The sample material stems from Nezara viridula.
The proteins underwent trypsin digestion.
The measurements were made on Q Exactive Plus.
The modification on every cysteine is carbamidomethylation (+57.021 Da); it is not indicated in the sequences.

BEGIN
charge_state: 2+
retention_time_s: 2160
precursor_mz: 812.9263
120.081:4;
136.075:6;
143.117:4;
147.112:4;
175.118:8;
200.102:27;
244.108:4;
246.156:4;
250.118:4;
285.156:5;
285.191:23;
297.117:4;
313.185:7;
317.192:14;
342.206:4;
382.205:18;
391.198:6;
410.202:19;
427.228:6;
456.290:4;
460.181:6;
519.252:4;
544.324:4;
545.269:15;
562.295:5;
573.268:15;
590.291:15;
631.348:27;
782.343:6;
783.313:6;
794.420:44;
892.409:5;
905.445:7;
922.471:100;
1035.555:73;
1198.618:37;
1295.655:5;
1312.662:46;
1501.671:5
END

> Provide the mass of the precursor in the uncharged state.
Using (m/z − 1.00728) × 2, the mass is 1623.838 Da.

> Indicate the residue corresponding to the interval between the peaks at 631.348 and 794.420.
Between the peaks lies a gap of 163.072, matching tyrosine (Y), for which the residue mass is 163.063.

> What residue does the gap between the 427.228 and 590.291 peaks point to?
That is a gap of 163.063, so it matches tyrosine (Y) (residue mass 163.063).

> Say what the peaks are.
imm. Y 136.075
y1 175.118
b3 200.102
y2 246.156
internal GLN 285.156
a4 285.191
b4 313.185
y3 317.192
internal LNY 391.198
b5-NH3 410.202
b5 427.228
internal NYIQ 519.252
y5 544.324
a6 562.295
b6-NH3 573.268
b6 590.291
y6 631.348
y7 794.420
y8-NH3 905.445
y8 922.471
y9 1035.555
y10 1198.618
y11 1312.662

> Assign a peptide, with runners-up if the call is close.
1. AAGLNYIQYSNIAAR [confident, 99%]

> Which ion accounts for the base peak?
m/z 922.471, ion y8, the last 8 residues (QYSNIAAR), charge 1+.

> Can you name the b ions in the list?
b3, b4, b5 and b6.